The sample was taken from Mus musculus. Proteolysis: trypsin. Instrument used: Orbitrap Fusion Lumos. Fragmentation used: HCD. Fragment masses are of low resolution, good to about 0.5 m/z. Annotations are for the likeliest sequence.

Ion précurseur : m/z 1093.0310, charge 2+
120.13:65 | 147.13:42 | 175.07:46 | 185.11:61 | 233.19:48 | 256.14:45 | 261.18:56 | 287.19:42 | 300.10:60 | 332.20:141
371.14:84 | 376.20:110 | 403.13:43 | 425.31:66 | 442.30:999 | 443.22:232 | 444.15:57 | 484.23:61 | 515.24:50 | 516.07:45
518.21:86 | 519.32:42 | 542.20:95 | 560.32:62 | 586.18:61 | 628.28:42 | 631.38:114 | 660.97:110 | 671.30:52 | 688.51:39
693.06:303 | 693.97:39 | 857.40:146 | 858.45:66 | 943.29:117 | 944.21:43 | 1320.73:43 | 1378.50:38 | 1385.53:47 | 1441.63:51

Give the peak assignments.
175.07 y1+
442.30 y4+
671.30 y7+
857.40 y9+
693.06 y14++
1441.63 y15+
185.11 b2+
332.20 b3+
560.32 b5+
631.38 b6+
1385.53 b14+
425.31 y4-NH3+
542.20 b5-H2O+
120.13 imm F
443.22 y4+ isotope
858.45 y9+ isotope

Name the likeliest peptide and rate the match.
{"ALFLDALGPPAM[+15.9949]DGEGGDPGIR": "99%"}

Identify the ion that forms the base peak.
The peak at m/z 442.30 comes from y4+, that is, the last 4 residues (PGIR), charge 1+.

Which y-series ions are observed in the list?
y1, y4, y7, y9, y14 and y15.

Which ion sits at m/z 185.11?
m/z 185.11 is due to b2+, that is, the first 2 residues (AL), charge 1+.